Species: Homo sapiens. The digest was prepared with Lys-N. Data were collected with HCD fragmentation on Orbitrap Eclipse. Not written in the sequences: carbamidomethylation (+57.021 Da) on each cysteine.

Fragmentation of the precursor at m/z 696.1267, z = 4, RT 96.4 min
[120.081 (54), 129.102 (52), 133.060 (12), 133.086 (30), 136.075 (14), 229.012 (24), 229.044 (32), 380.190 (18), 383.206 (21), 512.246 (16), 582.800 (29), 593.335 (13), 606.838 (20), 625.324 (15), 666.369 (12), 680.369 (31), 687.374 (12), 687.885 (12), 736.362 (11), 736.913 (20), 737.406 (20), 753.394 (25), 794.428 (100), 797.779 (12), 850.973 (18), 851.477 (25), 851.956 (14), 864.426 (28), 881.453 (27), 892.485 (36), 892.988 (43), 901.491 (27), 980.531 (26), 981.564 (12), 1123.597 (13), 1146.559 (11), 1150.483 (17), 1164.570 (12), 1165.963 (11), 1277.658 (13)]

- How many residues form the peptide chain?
  24 residues.

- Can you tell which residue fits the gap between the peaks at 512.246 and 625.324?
  The two peaks differ by 113.078; this matches leucine or isoleucine (L/I), residue mass 113.084.

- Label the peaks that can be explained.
  133.060: y1+ +N
383.206: y3+ +HL
512.246: y4+ +E
625.324: y5+ +I
753.394: y6+ +Q
881.453: y7+ +Q
980.531: y8+ +V
606.838: b11++
680.369: b12++ +F
736.913: b13++ +L
794.428: b14++ +D
850.973: b15++ +L
901.491: b16++ +T
736.362: y6-NH3+
864.426: y7-NH3+
892.485: b16-H2O++
892.988: b16-NH3++
380.190: int(IEH)
120.081: F immonium
851.477: b15++ 13C

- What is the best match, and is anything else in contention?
  1. KSLIGVRNENTFLDLTVQQIEHLN (firm, 99%)

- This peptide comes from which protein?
  UTP--glucose-1-phosphate uridylyltransferase (UGP2, Q16851), residues 127 to 150.

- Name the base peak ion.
  mz=794.428; ion=b14++; description=the first 14 residues (KSLIGVRNENTFLD), charge 2+

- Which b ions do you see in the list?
  b11, b12, b13, b14, b15 and b16.

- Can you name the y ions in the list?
  y1, y3, y4, y5, y6, y7 and y8.